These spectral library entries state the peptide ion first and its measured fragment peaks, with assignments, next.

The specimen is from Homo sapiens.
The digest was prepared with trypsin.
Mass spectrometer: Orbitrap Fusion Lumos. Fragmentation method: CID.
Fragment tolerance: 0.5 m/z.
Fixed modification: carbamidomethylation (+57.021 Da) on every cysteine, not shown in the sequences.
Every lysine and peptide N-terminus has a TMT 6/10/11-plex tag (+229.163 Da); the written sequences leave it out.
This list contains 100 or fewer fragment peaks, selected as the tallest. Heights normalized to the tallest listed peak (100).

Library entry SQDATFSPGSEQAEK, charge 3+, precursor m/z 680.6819
343.91/3.6
353.04/6.6
371.18/2.4
376.30/22.8 (y1)
377.29/6.3 (y1 M+1)
388.91/6.7
417.39/1.6
431.52/11.3
440.19/4.1
440.97/2.6
458.23/1.4
461.00/2.3
470.02/1.5
474.96/3.6
484.07/14.6 (b7++)
487.35/2.0 (y2-H2O)
499.28/9.4
500.29/3.8
505.36/42.2 (y2)
506.35/15.9 (y2 M+1)
520.44/1.3
529.12/15.2
529.89/3.8
538.14/100.0 (y8++)
558.38/1.3
560.49/2.2
561.25/2.6
570.25/2.2
571.35/1.3
572.62/4.7
573.38/1.4
576.38/27.4 (y3)
577.37/11.3 (y3 M+1)
581.66/30.7 (y9++)
586.26/4.2
587.22/2.7
588.27/2.0
590.63/1.9
595.60/1.5
604.62/3.6
631.32/5.4 (b4)
632.55/4.8
633.33/4.3
645.96/1.1
648.69/1.3
654.64/1.1
655.29/3.3
657.33/3.0
658.23/1.5
659.71/3.8
660.31/7.3
661.14/1.1
663.14/3.7
669.15/25.5 (b11++)
687.36/1.6
699.30/5.4
700.29/3.1
704.45/13.3 (y4)
705.45/8.8
706.33/1.6
714.40/4.1 (b5-H2O)
715.37/2.5
724.20/5.8
732.42/8.3 (b5)
733.39/11.8
759.23/1.5
759.92/6.1
768.82/85.8 (b13++)
769.92/1.2
776.44/3.0
777.42/2.3
786.31/4.6
787.30/3.4
824.46/4.3
833.42/13.9 (y5)
834.46/3.3 (y5 M+1)
879.43/24.8 (b6)
880.39/23.2
881.37/2.8
920.44/1.4
948.45/4.5 (b7-H2O)
949.44/4.9 (b7-NH3)
965.65/1.1
966.48/46.3 (b7)
967.45/43.4
968.44/6.2
977.42/1.7
978.44/1.7
1057.46/1.4
1074.53/8.0 (y8)
1075.55/9.3
1076.61/1.1
1121.49/1.9
1161.53/1.5
1162.54/2.0
1207.53/1.3
1208.48/2.3
1265.49/1.4
1336.56/1.5
1337.50/3.8
Match probability: 99%

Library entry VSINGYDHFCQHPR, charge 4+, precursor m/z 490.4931
175.14/2.3 (y1)
208.20/9.7
230.08/3.6
242.25/3.0
251.22/5.4
256.30/3.4
272.15/26.3 (y2)
290.05/3.2
321.97/4.0
327.83/27.9 (y7+++)
329.21/7.1 (b1)
331.18/4.6
336.11/3.9
350.79/7.1
359.43/3.1
366.27/4.0
376.29/11.5
377.35/4.8
398.25/11.7 (b2-H2O)
399.22/2.7 (b2-H2O M+1)
409.53/29.3
415.21/2.5
416.24/52.8 (b2)
417.27/9.0 (b2 M+1)
420.66/13.6 (y9+++)
422.73/11.9 (y6++)
424.14/14.9
432.16/4.2
433.33/5.8
439.52/15.6 (y10+++)
455.33/5.3
458.88/7.8
460.01/11.8
460.76/3.3
463.53/3.9
465.97/38.7
466.84/2.7
467.75/2.8
469.27/7.2
471.07/3.8
472.09/21.6
473.26/44.1
474.27/6.9
475.24/6.0
476.20/2.2
477.55/41.5 (y11+++)
479.00/14.1
481.77/62.2
483.02/2.8
483.98/2.6
484.66/10.6
486.22/4.2
509.49/3.9
511.26/4.4
529.32/42.0 (b3)
530.36/4.7 (b3 M+1)
535.56/3.6
538.43/4.6
539.76/7.4
546.35/13.6
547.31/2.8
548.20/16.2
548.85/54.5 (y8++)
552.28/3.7
554.14/12.6
557.57/11.6
558.39/4.0
563.39/7.9
604.46/2.4
619.48/2.4
621.76/2.3
630.21/16.5 (y9++)
630.92/5.2
643.32/5.1 (b4)
644.29/2.7 (b4 M+1)
650.00/7.3
658.88/100.0 (y10++)
659.83/7.3
661.29/4.0
664.20/2.6
682.32/3.8
697.18/4.4
698.42/14.0
699.35/5.2
700.32/13.1 (b5)
701.61/2.3
703.48/3.4
706.63/2.6
707.49/19.4
711.70/3.8
715.93/78.1 (y11++)
718.32/2.3
721.18/7.8
721.96/4.7
767.38/10.4
776.07/2.6
825.33/2.6
844.46/6.5
847.47/4.6
961.34/5.2
Match probability: 99%

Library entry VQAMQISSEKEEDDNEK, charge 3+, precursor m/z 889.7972
329.18/9.0 (b1)
376.24/8.2 (y1)
457.23/12.1 (b2)
500.33/3.5 (a3)
505.27/2.6 (y2)
528.33/10.5 (b3)
602.30/4.4
618.42/2.5
619.36/54.7 (y3)
620.35/7.1 (y3 M+1)
631.29/2.7
659.28/11.1 (b4)
732.94/26.0 (y8++)
734.35/50.2 (y4)
735.31/6.5 (y4 M+1)
766.92/4.5
781.02/13.3 (b10++)
786.78/3.3
787.39/23.6 (b5)
788.50/6.3 (b5 M+1)
797.44/8.7 (y9++)
823.57/2.2
831.32/8.5 (y5-H2O)
832.33/3.6
837.10/9.9
838.21/7.3
840.97/8.2 (y10++)
845.39/21.3 (b11++)
846.10/4.6
849.48/9.9 (y5)
858.12/4.7
867.93/4.6
872.59/2.6
873.78/4.8
874.95/8.5
878.02/6.5
879.82/2.8
880.99/2.4
900.49/9.6 (b6)
901.31/4.2 (b6 M+1)
909.95/18.0 (b12++)
918.80/6.7
941.04/11.7 (y12++)
958.76/6.7
960.43/2.3 (y6-H2O)
967.52/87.8 (b13++)
968.39/7.9
975.83/2.1
976.68/4.2
978.43/12.9 (y6)
987.56/10.8 (b7)
988.84/2.8
996.18/5.6
996.78/4.8
1004.97/9.7 (y13++)
1005.69/2.6
1015.74/4.2
1016.51/3.6
1025.07/100.0 (b14++)
1034.52/2.2
1067.82/2.1
1070.46/18.8 (y14++)
1071.30/3.4
1074.36/4.7
1081.98/6.9 (b15++)
1082.59/2.9
1089.53/2.9 (y7-H2O)
1097.10/2.9
1106.10/18.7 (y15++)
1107.47/8.3 (y7)
1132.57/5.8
1137.57/2.6 (b16-H2O++)
1146.54/28.2 (b16++)
1147.43/3.7
1149.35/3.6
1152.55/3.3
1155.39/8.0
1156.03/3.0
1161.32/26.3
1162.05/5.7
1170.06/41.3 (y16++)
1170.87/3.0
1175.66/3.8
1203.54/10.0 (b9)
1210.77/2.9
1219.66/26.6
1220.63/3.3
1237.65/3.5
1246.59/29.7
1247.82/23.9
1248.57/4.4
1255.26/95.3
1256.25/63.0
1257.18/41.2
1464.58/3.2
1609.72/3.3
1610.63/2.3
1720.73/2.2
1767.71/5.9
1779.77/2.6
Match probability: 99%

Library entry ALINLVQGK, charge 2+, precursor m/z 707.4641
230.12/31.2
273.18/8.3 (a1)
301.24/33.7 (b1)
329.21/5.0
343.17/5.1
376.27/29.5 (y1)
386.28/11.3 (a2)
413.30/5.2
414.31/62.6 (b2)
426.23/5.1
433.27/55.0 (y2)
479.12/6.7
489.37/11.9
499.44/11.9 (a3)
525.04/27.2
525.98/8.2
527.36/62.1 (b3)
543.33/9.9 (y3-H2O)
544.36/14.1 (y3-NH3)
561.35/79.5 (y3)
562.51/6.0 (y3 M+1)
567.67/6.6
568.29/11.8
572.61/6.8
582.57/11.0
590.34/9.5
599.43/6.6
625.40/8.7
626.05/5.7
628.42/7.4
641.39/54.0 (b4)
642.39/6.9
644.87/12.2
649.78/25.4
653.49/7.6
655.42/6.0
659.54/5.0
660.40/75.7 (y4)
661.26/13.3 (y4 M+1)
662.72/17.0
671.51/6.3
674.80/8.9
675.50/14.4
676.54/6.8
677.43/16.4
680.48/13.6
684.61/7.4
685.40/15.2
686.21/11.6
689.49/16.4
690.51/6.2
695.63/7.1
698.25/15.2
698.88/78.3 (precursor-H2O++)
726.43/8.8
743.53/6.0
751.45/7.6
753.42/8.7
754.50/76.4 (b5)
755.40/6.3 (b5 M+1)
760.38/5.3
773.52/28.8 (y5)
779.06/5.6
782.39/5.5
825.56/5.0 (a6)
839.50/9.6
853.56/63.5 (b6)
857.60/11.6
858.50/18.3
870.50/11.2 (y6-NH3)
882.42/5.5
886.86/5.0
887.52/100.0 (y6)
952.54/9.0
953.57/5.2
964.55/5.4 (b7-NH3)
981.60/42.0 (b7)
982.63/5.5
983.52/15.2
984.51/8.3
1000.62/57.4 (y7)
1038.56/12.7 (b8)
1049.49/7.6
1056.63/5.5
1065.63/9.4
1071.49/17.7
1072.44/8.5
1085.53/12.2
1113.69/42.6 (y8)
1164.55/7.6
1166.58/5.6
1184.71/26.5
1197.59/6.1
1238.72/6.4
1239.65/5.7
1255.73/52.0
1256.70/56.4
1257.70/22.8
1258.71/36.1
1259.70/32.3
Match probability: 99%

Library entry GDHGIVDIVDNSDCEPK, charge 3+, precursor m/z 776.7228
298.56/2.6
341.32/4.2
355.32/4.8
376.25/6.1 (y1)
402.19/2.8 (b2)
404.86/3.9
462.48/57.0 (b7++)
472.33/3.0
473.32/69.4 (y2)
474.32/20.0 (y2 M+1)
505.02/11.5
518.97/32.3 (b8++)
522.28/2.5
539.35/3.7 (b3)
540.34/2.3
554.89/2.2
568.58/20.2 (b9++)
584.39/3.6 (y3-H2O)
585.35/2.5
588.70/3.3
596.35/3.0 (b4)
597.29/2.7
602.40/9.8 (y3)
603.39/4.4 (y3 M+1)
621.42/3.0
626.12/32.1 (b10++)
626.97/2.6
638.26/2.7
647.06/4.3
669.10/2.5
683.16/20.2 (b11++)
704.08/2.6
709.33/5.9 (b5)
710.36/3.1 (b5 M+1)
712.57/2.1
717.72/6.9
720.35/2.3
726.65/24.3 (b12++)
727.71/2.0
734.37/2.4
740.89/2.6
744.96/6.8
746.76/2.1
753.76/2.4
755.71/2.5
756.77/2.4
759.47/4.0
761.34/2.3
762.44/13.0 (y4)
763.38/4.7 (y4 M+1)
765.20/16.8
767.86/2.5
768.48/2.0
784.08/3.4
805.41/2.0
808.45/5.3 (b6)
809.43/3.4 (b6 M+1)
819.48/2.7
833.52/2.6
849.94/2.0
855.24/2.2
856.07/3.0
863.79/2.6
864.48/16.2
874.77/1.9
877.40/13.6 (y5)
878.40/9.0 (y5 M+1)
883.33/9.4
911.36/2.6
914.67/3.8
919.73/10.2 (b15-H2O++ or b15-NH3++)
920.37/14.9
923.45/5.4 (b7)
924.45/4.1 (b7 M+1)
928.31/16.4 (b15++)
928.94/100.0
932.36/2.3
964.48/11.2 (y6)
965.44/5.8 (y6 M+1)
968.44/1.9
977.37/5.2
1036.48/5.2 (b8)
1037.54/6.9
1061.40/2.5
1078.45/7.8 (y7)
1079.43/6.5 (y7 M+1)
1135.55/4.3 (b9)
1136.59/5.0
1176.45/6.0
1177.44/4.6
1193.48/11.1 (y8)
1194.52/13.5
1195.48/2.7
1250.59/2.9 (b10)
1251.58/3.7
1275.47/2.2
1292.53/4.1 (y9)
1293.55/4.2
1394.66/2.4
1395.68/3.5
Match probability: 99%

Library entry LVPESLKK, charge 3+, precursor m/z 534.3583
230.19/14.7
315.30/5.6 (a1)
342.24/1.6
343.26/20.8 (b1)
344.26/1.8
367.30/2.6 (y2++)
376.27/20.2 (y1)
377.29/2.9 (y1 M+1)
378.37/1.6
402.80/1.1
414.32/4.7 (a2)
423.86/3.7 (y3++)
426.32/3.2
433.29/3.1
435.34/1.2
441.51/1.0
442.28/30.2 (b2)
443.32/3.6 (b2 M+1)
455.29/2.4
458.17/1.2
460.26/2.4
464.95/2.7
466.04/1.6
467.38/36.2 (y4++)
472.37/1.7
481.70/2.1
482.59/2.6
489.42/1.5
490.37/3.9
491.57/2.4
492.35/1.2
501.05/2.5
502.00/2.5
503.32/1.4
504.40/2.3
506.52/1.1
510.42/1.1
512.29/1.2
513.35/4.1
514.39/1.4
516.44/7.4
517.93/2.1
519.54/1.5
520.28/1.0
522.60/3.5
524.29/1.7
525.37/8.4
528.38/7.4
545.60/1.2
551.36/1.8
557.26/1.0
571.36/1.5
576.44/1.3
577.33/1.2
579.49/1.7
580.48/91.5 (y6++)
585.38/1.6
608.09/2.3
613.38/6.7 (b7++)
619.33/6.3
620.57/1.6
622.38/4.6
623.00/1.3
630.01/38.4 (y7++)
635.22/1.1
640.45/1.1
642.70/1.4
645.88/1.0
668.43/12.0 (b4)
669.47/1.6 (b4 M+1)
673.28/1.1
674.26/1.9
686.58/19.5
691.35/1.5
692.38/2.9
713.59/6.7
714.67/4.4
715.41/1.6
721.26/1.1
722.27/100.0
723.25/53.8
724.02/46.7
732.31/2.2
733.45/2.3 (y2)
736.68/1.2
737.61/1.1
738.39/1.8
755.46/1.8
756.45/2.2
869.52/2.5
1001.59/3.8
1002.54/3.2
1003.55/2.2
1004.59/2.5
1005.57/3.0
1101.64/1.0
1159.66/2.4 (y6)
1284.79/1.6
1286.76/1.5
1290.78/1.3
Match probability: 99%